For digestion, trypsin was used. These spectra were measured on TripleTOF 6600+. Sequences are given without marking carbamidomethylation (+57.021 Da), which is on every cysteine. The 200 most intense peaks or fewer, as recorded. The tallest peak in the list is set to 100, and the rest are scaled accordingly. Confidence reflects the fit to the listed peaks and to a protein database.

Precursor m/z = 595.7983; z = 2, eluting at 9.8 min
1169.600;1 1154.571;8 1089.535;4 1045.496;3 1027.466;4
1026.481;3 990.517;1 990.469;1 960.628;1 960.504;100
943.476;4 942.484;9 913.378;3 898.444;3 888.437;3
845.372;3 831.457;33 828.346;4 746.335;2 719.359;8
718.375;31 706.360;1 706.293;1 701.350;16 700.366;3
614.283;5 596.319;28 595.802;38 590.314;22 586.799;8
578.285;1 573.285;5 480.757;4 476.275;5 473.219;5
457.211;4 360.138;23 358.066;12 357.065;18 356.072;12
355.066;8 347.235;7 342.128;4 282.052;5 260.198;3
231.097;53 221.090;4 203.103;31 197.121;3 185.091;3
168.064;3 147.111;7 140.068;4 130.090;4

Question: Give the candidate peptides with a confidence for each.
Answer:
- TEELQNESLK (99%)

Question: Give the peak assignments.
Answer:
y1 147.111
y2 260.198
y3 347.235
y4 476.275
y5 590.314
y6 718.375
y7 831.457
y8 960.504
y8 2+ 480.757
y9 1089.535
b2 231.097
b3 360.138
b4 473.219
y5-NH3 573.285
y6-H2O 700.366
y6-NH3 701.350
y8-H2O 942.484
b3-H2O 342.128
b8-H2O 913.378
b9-H2O 1026.481
b9-NH3 1027.466
a2 203.103
precursor-H2O 2+ 586.799
precursor 2+ 595.802

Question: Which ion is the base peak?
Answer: m/z 960.504 represents y8, namely the last 8 residues (ELQNESLK), charge 1+.

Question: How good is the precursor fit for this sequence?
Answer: Since the calculated m/z is 595.7986, the error works out to -0.5 ppm.

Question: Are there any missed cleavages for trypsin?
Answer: No.

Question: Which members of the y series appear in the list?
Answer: y1, y2, y3, y4, y5, y6, y7, y8 and y9.